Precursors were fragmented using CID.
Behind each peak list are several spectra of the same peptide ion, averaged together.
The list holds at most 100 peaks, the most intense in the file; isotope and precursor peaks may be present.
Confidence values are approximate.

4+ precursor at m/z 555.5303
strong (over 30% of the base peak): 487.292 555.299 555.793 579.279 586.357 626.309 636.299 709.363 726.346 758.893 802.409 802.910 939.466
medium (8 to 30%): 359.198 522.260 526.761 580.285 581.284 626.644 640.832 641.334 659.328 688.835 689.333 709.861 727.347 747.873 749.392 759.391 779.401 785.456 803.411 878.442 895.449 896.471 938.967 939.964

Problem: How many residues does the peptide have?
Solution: Peptide length = 20 residues.

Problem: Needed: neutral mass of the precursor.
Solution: 2218.092 Da, where the mass equals 4 times (m/z − 1.00728).

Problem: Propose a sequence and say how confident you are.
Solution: DGAVSWSVHRPTTVFGYSPR [almost certain]

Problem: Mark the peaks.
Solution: y(5) at 579.279 | y(14)^2 at 802.409 | y(6) at 726.346 | y(14)^2+i at 802.910 | y(16)^2+i at 939.466 | y(12)^2 at 709.363 | y(16)^3 at 626.309 | y(13)^2 at 758.893 | y(6)+i at 727.347 | y(5)+i at 580.285 | y(16)^2 at 938.967 | y(12)^2+i at 709.861 | y(14)^2+2i at 803.411 | y(16)^3+i at 626.644 | y(13)^2+i at 759.391 | y(15)^2 at 895.449 | y(5)+2i at 581.284 | y(4) at 522.260 | y(16)^2+2i at 939.964 | y(11)^2 at 640.832 | b(13)-H2O^2 at 688.835 | y(17)^3 at 659.328 | y(11)^2+i at 641.334 | b(13)-H2O^2+i at 689.333 | y(3) at 359.198 | y(19)^4 at 526.761